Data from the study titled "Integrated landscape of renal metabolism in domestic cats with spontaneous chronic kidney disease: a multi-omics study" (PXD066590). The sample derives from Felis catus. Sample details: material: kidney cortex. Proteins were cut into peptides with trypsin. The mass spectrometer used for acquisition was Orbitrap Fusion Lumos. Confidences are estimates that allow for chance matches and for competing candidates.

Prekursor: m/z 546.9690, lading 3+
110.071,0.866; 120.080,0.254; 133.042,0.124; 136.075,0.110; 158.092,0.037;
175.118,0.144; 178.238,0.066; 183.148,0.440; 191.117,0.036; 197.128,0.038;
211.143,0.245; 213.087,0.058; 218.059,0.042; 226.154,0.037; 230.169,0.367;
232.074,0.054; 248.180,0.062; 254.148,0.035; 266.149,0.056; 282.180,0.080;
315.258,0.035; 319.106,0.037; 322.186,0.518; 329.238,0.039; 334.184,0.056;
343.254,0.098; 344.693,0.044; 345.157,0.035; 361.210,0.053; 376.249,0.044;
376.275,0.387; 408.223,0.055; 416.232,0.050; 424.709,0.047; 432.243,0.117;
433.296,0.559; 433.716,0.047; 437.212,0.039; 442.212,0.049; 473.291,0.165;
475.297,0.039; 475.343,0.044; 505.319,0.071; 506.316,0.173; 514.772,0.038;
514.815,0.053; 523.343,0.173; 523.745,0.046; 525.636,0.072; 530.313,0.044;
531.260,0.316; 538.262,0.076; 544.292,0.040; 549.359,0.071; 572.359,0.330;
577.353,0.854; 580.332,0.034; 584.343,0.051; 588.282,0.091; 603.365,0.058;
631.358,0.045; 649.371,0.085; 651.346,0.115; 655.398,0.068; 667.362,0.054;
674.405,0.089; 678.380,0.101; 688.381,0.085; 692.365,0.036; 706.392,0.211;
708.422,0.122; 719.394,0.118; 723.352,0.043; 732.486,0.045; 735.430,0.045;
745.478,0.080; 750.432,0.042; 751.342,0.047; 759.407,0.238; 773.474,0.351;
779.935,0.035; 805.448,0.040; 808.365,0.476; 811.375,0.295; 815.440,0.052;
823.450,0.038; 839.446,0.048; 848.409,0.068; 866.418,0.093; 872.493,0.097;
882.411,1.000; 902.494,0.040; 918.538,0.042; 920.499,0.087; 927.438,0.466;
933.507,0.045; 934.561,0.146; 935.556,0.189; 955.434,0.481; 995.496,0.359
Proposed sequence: [TMT6plex]-IYAPVC[Carbamidomethyl]GTDGK[TMT6plex]
ID confidence: secure
Molecular formula: C67[13C]8H121N15[15N]2O21S
Monoisotopic mass: 1637.8853 Da
Precursor mass error: -0.1 ppm
Share of listed intensity explained: 29%
Bonds covered: 9 of 10
Ion assignments:
577.353 b3
433.296 y2
376.275 y1
230.169 intact tag
773.474 b5
706.392 y5
506.316 b2
133.042 imm. C(cam)
136.075 imm. Y
343.254 b1
866.418 y6
674.405 b4
688.381 y5-H2O
649.371 y4
745.478 a5
549.359 a3
848.409 y6-H2O
266.149 y3-NH3²⁺
424.709 y6-H2O²⁺
433.716 y6²⁺
631.358 y4-H2O
933.507 b6
530.313 y3-H2O
344.693 y5-H2O²⁺
319.106 C[Carbamidomethyl]GT internal
315.258 a1